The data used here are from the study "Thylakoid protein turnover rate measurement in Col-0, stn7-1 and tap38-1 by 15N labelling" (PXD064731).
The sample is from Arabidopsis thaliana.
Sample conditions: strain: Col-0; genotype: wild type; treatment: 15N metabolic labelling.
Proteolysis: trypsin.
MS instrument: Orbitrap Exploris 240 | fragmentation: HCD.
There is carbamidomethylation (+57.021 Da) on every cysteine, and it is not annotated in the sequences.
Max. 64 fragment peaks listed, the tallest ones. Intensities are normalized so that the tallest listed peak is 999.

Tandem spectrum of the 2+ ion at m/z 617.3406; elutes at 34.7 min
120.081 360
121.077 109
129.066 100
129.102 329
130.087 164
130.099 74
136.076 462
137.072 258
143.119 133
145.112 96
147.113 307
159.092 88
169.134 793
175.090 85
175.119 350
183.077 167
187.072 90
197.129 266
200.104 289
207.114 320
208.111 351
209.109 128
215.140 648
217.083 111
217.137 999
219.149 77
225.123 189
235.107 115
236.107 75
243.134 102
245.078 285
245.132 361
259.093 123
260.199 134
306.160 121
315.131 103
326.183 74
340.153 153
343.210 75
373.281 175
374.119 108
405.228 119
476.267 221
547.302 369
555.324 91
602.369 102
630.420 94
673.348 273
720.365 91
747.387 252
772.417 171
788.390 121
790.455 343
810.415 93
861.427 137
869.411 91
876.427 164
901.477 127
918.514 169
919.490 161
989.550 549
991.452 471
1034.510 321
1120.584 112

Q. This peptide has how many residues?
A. Its length is 11 residues.

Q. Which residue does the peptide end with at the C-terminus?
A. K = lysine.

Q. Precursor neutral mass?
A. Evaluating 2 × (m/z − 1.00728) gives 1232.667 Da.

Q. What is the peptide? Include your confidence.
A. IMAQCSAVLLK (prob. 0.99)

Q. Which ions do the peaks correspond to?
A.
129.102  y1-H2O+
130.087  y1-NH3+
147.113  y1+
217.137  a2+
245.132  b2+
260.199  y2+
373.281  y3+
630.420  y6+
790.455  y7+
901.477  y8-NH3+
918.514  y8+
989.550  y9+
1120.584  y10+

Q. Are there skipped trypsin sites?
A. Zero.

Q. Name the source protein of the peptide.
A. NADH dehydrogenase [ubiquinone] iron-sulfur protein 1, mitochondrial (EMB1467, Q9FGI6), residues 734 to 744 (other genes whose proteins hold it: 4).

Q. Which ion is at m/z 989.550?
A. The ion y9+ gives the peak at m/z 989.550; it corresponds to the last 9 residues (AQCSAVLLK), charge 1+.